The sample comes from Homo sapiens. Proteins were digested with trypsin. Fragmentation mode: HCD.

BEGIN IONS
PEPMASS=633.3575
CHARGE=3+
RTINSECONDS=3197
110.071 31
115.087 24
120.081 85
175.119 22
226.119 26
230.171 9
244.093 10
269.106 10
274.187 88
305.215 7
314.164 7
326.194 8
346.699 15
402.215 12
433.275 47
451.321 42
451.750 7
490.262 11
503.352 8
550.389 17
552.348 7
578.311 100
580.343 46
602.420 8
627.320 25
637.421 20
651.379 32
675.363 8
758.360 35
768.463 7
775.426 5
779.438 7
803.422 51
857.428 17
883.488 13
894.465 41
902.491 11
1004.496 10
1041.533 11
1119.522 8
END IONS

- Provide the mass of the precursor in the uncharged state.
  (m/z − 1.00728) × 3 = 1897.051 Da.

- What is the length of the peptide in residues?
  The peptide is 12 residues long.

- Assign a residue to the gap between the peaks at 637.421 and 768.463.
  The residue matching the gap of 131.042 is methionine (M), residue mass 131.040.

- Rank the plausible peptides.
  [TMTpro]-GTDPQVIDMSVK[TMTpro]
Confidence in the match: very high, 99%

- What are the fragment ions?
  305.215 cleaved tag
451.321 y1+
550.389 y2+
578.311 b3+
637.421 y3+
675.363 b4+
768.463 y4+
775.426 a5+
803.422 b5+
883.488 y5+
902.491 b6+
Likely interfering peptide: [TMTpro]-QFAQDFVMHTDVR (3+), giving y1+ 175.119, y2+ 274.187, y4+ 490.262, b2+ 580.343, y5+ 627.320, b3+ 651.379, y6+ 758.360, b4+ 779.438, y7+ 857.428, b5+ 894.465, y8+ 1004.496, b6+ 1041.533, y9+ 1119.522